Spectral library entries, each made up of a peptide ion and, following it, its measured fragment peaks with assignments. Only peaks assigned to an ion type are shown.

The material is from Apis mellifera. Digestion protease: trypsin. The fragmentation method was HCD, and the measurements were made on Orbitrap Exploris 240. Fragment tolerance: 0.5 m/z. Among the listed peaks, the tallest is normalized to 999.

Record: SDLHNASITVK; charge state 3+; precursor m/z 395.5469
> 110.2 999 [Imm-H]
> 129.2 676 [y1-H2O+]
> 147.2 907 [y1+]
> 175.2 674 [a2+]
> 185.2 231 [b2-H2O+]
> 203.2 211 [b2+]
> 246.3 318 [y2+]
> 284.2 133 [b5++]
> 347.3 354 [y3+]
Confidence: very strong, 99%